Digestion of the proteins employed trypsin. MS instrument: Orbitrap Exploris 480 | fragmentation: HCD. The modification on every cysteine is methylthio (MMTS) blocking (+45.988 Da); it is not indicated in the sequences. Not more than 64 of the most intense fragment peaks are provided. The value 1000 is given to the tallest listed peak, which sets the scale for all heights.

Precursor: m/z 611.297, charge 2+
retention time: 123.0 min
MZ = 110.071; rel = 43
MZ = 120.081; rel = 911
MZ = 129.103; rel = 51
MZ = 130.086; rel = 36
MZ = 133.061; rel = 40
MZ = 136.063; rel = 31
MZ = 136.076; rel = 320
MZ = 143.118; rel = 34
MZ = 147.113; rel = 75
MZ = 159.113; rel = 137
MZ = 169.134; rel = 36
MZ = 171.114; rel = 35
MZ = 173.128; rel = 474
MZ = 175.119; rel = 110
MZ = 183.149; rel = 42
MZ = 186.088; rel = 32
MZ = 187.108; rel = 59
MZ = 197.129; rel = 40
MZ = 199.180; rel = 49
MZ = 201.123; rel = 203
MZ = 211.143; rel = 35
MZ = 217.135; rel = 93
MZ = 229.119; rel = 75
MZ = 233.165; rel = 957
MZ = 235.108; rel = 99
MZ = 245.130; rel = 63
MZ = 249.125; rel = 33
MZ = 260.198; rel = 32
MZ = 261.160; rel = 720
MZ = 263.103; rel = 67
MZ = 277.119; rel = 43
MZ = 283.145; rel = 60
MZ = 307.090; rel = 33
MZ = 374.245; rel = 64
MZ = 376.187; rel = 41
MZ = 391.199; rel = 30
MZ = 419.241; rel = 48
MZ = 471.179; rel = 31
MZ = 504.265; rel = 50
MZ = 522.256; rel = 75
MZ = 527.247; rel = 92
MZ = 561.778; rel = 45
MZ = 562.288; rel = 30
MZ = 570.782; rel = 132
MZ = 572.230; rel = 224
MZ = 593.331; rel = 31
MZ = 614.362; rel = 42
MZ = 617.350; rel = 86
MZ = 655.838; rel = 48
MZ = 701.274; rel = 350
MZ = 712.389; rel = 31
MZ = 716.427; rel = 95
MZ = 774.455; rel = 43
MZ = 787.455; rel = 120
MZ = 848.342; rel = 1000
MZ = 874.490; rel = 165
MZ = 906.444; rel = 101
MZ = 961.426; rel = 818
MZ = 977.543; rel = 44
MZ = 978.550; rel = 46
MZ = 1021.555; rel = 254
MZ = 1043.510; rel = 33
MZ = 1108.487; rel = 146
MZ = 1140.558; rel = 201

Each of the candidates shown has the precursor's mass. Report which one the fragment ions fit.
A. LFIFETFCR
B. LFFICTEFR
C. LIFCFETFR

Candidate A. Matched b and y ions stand at 9 for A, 5 for B and 4 for C.

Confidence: near certain, 99%
Fragment ions: 120.081: immonium F, 175.119: y1, 233.165: a2, 249.125: internal TF, 261.160: b2, 277.119: internal FE, 307.090: y2-NH3, 374.245: b3, 471.179: y3, 572.230: y4, 701.274: y5, 848.342: y6, 961.426: y7, 1108.487: y8